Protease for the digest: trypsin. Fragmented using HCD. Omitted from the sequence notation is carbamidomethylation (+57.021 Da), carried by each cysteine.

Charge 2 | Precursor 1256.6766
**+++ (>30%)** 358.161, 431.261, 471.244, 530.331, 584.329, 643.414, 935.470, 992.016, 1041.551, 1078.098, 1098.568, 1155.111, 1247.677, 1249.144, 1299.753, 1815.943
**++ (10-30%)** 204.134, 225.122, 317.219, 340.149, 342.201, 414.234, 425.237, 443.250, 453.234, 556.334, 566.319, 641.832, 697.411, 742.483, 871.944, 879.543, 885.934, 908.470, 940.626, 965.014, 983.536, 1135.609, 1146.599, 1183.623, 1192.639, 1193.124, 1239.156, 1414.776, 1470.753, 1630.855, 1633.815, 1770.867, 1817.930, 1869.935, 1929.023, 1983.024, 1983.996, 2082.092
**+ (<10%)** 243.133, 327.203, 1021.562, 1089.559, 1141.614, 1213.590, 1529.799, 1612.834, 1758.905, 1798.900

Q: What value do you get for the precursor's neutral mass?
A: Using (m/z − 1.00728) × 2, the mass is 2511.339 Da.

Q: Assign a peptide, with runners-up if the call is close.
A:
  EIDLLLGQTDDTRYHVLVNLGK (0.99)

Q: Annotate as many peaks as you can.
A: 204.134 y2+, 317.219 y3+, 431.261 y4+, 530.331 y5+, 643.414 y6+, 742.483 y7+, 879.543 y8+, 1299.753 y11+, 1414.776 y12+, 1529.799 y13+, 1630.855 y14+, 1758.905 y15+, 1815.943 y16+, 908.470 y16++, 1929.023 y17+, 965.014 y17++, 1021.562 y18++, 1078.098 y19++, 1135.609 y20++, 243.133 b2+, 358.161 b3+, 471.244 b4+, 584.329 b5+, 697.411 b6+, 983.536 b9+, 1098.568 b10+, 1213.590 b11+, 1470.753 b13+, 1633.815 b14+, 1770.867 b15+, 885.934 b15++, 1869.935 b16+, 935.470 b16++, 1983.024 b17+, 992.016 b17++, 2082.092 b18+, 1041.551 b18++, 1155.111 b20++, 1183.623 b21++, 414.234 y4-NH3+, 1612.834 y14-H2O+, 1798.900 y16-NH3+, 225.122 b2-H2O+, 340.149 b3-H2O+, 453.234 b4-H2O+, 566.319 b5-H2O+, 1089.559 b19-H2O++, 1146.599 b20-NH3++, 443.250 a4+, 556.334 a5+, 1247.677 p-H2O++, 327.203 int LVN, 342.201 int IDL

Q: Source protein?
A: U5 small nuclear ribonucleoprotein 200 kDa helicase (SNRNP200, O75643), residues 156 to 177.

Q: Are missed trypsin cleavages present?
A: 1 altogether: after R13.

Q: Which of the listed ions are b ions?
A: b2, b3, b4, b5, b6, b9, b10, b11, b13, b14, b15, b16, b17, b18, b20 and b21.